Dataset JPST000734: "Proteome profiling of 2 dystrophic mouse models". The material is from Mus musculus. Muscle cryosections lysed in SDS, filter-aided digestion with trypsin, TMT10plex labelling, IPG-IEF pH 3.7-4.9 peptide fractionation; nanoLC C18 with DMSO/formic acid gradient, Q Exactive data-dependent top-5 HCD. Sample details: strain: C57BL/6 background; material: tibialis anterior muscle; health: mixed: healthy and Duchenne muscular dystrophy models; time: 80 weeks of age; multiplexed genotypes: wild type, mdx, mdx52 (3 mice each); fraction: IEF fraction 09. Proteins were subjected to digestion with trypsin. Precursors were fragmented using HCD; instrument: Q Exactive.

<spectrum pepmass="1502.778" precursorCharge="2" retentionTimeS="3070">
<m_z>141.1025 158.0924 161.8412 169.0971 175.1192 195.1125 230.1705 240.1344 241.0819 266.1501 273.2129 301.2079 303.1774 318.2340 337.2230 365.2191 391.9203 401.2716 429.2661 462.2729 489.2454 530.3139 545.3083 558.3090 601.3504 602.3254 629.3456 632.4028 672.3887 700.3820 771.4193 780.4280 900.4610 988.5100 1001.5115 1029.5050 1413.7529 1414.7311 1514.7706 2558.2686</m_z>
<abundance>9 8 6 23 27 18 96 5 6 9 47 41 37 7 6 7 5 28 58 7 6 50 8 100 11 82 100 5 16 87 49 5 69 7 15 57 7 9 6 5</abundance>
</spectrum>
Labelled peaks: 175.1192 [y1]; 303.1774 [y2]; 489.2454 [y4]; 602.3254 [y5]; 988.5100 [y9]; 1514.7706 [y15]; 301.2079 [b1]; 429.2661 [b2]; 558.3090 [b3]; 629.3456 [b4]; 700.3820 [b5]; 771.4193 [b6]; 900.4610 [b7]; 1029.5050 [b8]; 158.0924 [y1-NH3]; 2558.2686 [y26-H2O]; 273.2129 [a1]; 401.2716 [a2]; 530.3139 [a3]; 601.3504 [a4]; 672.3887 [a5]; 1001.5115 [a8]; 141.1025 [internal-PA-CO]; 169.0971 [internal-PA]; 195.1125 [internal-PP]; 240.1344 [internal-PAA]; 266.1501 [internal-PPA]; 365.2191 [internal-PPAV]; 462.2729 [internal-PPPAV]; 230.1705 [tag ion]
Peptide matches: {"(+229.16)-AQEAAAEEPPPAVTPAASVSALDLGEQR": "secure"}
Residues the ladder does not order: P9-V13, T14-V19, S20-D23, G25-E26